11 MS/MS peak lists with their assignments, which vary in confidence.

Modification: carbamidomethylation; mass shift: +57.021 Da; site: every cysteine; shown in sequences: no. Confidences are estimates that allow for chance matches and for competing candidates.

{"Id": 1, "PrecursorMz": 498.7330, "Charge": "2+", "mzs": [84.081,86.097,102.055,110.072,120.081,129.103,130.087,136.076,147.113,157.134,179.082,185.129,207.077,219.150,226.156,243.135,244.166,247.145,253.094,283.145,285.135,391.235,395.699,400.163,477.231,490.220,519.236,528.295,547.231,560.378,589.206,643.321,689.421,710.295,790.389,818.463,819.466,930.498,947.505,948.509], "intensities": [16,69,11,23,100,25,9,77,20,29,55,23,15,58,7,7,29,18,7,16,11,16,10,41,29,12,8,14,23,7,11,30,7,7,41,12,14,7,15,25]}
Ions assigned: 120.081: imm(F), 136.076: imm(Y), 400.163: FDH internal, 790.389: y6, 643.321: y5, 244.166: y2, 129.103: y1-H2O, 110.072: imm(H), 547.231: FDHF internal, 147.113: y1, 391.235: y3, 84.081: imm(K-NH3), 528.295: y4, 395.699: y6++, 130.087: y1-NH3, 226.156: y2-H2O
Match: (ac)-YFDHFPK via the M+1 peak [highly likely]
Monoisotopic mass: 994.4549 Da | Measured neutral mass: 995.451 Da (M+1 peak) | Stretches of unproven order: none

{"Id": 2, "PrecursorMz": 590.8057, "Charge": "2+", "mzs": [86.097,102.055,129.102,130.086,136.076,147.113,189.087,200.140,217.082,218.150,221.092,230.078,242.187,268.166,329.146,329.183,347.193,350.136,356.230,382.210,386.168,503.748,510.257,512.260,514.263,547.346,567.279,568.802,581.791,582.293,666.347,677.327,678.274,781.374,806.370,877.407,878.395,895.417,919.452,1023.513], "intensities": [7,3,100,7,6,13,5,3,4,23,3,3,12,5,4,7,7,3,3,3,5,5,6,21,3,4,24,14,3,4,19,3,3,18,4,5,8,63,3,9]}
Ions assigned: 129.102: y1-H2O, 895.417: y8, 567.279: y5, 218.150: y2, 512.260: y9++, 666.347: y6, 781.374: y7, 147.113: y1, 1023.513: y9, 878.395: y8-NH3, 347.193: y3, 130.086: y1-NH3, 86.097: imm(L/I), 329.183: y3-H2O, 136.076: imm(Y), 510.257: y4, 503.748: y9-NH3++, 877.407: y8-H2O, 386.168: NDVG internal, 329.146: NDV internal, 350.136: GYE internal, 200.140: y2-H2O, 221.092: GY internal, 230.078: ND internal, 102.055: imm(E)
Match: (ac)-LKNDVGYEAK via the M+2 peak [highly likely]
Monoisotopic mass: 1177.5979 Da | Measured neutral mass: 1179.597 Da (M+2 peak) | Stretches of unproven order: none

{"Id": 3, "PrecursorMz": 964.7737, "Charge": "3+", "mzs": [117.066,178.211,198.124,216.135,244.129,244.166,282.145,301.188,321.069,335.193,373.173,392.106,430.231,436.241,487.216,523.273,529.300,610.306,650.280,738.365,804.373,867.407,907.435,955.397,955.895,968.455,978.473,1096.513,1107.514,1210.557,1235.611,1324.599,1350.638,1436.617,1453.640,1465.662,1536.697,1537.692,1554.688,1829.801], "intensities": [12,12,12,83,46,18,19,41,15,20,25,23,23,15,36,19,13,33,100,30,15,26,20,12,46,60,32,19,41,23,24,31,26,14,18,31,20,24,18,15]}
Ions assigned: nothing assigned
Match: not identified
Measured neutral mass: 2891.299 Da

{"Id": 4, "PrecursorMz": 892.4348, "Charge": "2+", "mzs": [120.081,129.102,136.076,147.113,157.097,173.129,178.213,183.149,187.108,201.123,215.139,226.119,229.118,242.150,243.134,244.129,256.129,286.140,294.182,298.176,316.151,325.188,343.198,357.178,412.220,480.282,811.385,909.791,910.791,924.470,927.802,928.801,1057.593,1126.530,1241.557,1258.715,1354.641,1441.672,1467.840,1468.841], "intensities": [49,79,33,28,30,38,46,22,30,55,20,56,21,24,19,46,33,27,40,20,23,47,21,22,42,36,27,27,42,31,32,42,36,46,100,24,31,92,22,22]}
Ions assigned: 1241.557: y11, 1441.672: y13, 129.102: y1-H2O, 120.081: imm(F), 1126.530: y10, 294.182: y2, 480.282: y4, 1354.641: y12, 924.470: y8, 147.113: y1, 811.385: y7, 316.151: SID internal, 215.139: a2, 243.134: b2
Match: (ac)-LSVSIDSDIDSESVFK via the M+1 peak [almost certain]
Monoisotopic mass: 1781.8571 Da | Measured neutral mass: 1782.855 Da (M+1 peak) | Stretches of unproven order: L1-S2, S7-D8, D10-E12, S13-V14

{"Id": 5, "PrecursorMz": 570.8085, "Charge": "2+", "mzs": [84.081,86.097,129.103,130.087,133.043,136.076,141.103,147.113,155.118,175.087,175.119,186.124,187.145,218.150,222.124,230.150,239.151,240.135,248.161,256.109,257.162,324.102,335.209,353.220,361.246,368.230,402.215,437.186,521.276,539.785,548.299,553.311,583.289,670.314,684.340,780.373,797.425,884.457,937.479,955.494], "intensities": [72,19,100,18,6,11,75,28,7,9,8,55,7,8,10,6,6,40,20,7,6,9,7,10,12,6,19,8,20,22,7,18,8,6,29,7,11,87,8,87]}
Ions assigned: nothing assigned
Match: unknown
Measured neutral mass: 1139.602 Da

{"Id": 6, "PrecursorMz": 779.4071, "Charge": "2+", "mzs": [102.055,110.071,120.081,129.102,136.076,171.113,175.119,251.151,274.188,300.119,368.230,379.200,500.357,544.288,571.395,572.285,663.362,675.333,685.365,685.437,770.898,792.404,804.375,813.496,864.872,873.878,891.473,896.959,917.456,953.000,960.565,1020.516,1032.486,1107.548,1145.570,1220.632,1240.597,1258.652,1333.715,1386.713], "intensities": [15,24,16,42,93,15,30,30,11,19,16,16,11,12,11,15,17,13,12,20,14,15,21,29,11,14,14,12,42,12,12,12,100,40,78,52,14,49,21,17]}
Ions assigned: nothing assigned
Match: unassigned
Measured neutral mass: 1556.800 Da

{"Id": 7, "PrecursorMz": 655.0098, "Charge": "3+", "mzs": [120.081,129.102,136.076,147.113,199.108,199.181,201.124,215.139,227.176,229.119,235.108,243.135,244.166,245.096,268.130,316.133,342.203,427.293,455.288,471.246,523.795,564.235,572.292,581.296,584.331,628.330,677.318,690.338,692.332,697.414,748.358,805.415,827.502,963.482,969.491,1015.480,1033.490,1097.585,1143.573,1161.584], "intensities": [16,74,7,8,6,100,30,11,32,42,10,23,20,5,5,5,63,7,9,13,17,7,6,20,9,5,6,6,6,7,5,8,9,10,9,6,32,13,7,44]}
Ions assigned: nothing assigned
Match: unknown
Measured neutral mass: 1962.008 Da

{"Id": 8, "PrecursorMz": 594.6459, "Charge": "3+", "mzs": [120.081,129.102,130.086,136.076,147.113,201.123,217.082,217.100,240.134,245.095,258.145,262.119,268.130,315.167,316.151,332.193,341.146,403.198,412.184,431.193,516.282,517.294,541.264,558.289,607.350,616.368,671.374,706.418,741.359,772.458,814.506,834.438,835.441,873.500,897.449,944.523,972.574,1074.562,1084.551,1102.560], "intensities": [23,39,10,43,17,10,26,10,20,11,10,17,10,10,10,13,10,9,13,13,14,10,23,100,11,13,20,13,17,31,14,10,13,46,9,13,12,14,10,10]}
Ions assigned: nothing assigned
Match: none found
Measured neutral mass: 1780.916 Da

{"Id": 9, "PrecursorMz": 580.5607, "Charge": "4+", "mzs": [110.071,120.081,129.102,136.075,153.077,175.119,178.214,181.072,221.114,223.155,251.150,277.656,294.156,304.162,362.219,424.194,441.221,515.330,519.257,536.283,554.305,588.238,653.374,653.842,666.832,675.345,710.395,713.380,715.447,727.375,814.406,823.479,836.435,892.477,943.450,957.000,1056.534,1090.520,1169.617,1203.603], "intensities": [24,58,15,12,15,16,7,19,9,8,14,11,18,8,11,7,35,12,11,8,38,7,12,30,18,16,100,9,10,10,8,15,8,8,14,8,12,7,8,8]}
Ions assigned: 710.395: y6, 120.081: imm(F), 554.305: y4, 441.221: y3, 110.071: imm(H), 175.119: y1, 823.479: y7, 251.150: IH internal, 653.374: y5, 277.656: y4++, 221.114: y3++, 304.162: y2, 892.477: y15++, 957.000: y16++, 223.155: IH-CO internal, 424.194: y3-NH3
Match: (ac)-HLLELISRDDNFLGVIHER via the M+1 peak [more likely than not]; else (ac)-HLLELISRDDN(deam)FLGVIHER [less likely]
Deamidation and a 13C precursor both add about 1 Da.
Measured neutral mass: 2318.214 Da (M+1 peak)

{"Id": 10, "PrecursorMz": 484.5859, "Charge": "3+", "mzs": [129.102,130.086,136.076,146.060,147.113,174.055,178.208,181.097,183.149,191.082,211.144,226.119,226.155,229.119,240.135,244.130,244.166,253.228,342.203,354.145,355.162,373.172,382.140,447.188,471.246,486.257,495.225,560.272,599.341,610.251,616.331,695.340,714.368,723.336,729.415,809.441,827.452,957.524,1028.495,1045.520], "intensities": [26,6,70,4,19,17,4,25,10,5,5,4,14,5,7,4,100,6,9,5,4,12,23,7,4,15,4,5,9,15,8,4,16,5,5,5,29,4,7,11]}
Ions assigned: nothing assigned
Match: not identified
Measured neutral mass: 1450.736 Da

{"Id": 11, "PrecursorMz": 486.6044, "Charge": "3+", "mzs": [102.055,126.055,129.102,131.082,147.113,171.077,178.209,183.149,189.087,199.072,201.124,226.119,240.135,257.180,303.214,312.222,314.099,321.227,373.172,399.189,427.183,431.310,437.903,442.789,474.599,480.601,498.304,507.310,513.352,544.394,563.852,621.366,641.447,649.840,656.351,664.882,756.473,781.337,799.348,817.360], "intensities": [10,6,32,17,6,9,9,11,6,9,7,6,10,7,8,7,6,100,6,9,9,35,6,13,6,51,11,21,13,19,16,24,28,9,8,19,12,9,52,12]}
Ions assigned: nothing assigned
Match: none found
Measured neutral mass: 1456.791 Da

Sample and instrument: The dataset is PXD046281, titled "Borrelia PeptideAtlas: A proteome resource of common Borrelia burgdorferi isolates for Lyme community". Sample source (organism): Borreliella burgdorferi. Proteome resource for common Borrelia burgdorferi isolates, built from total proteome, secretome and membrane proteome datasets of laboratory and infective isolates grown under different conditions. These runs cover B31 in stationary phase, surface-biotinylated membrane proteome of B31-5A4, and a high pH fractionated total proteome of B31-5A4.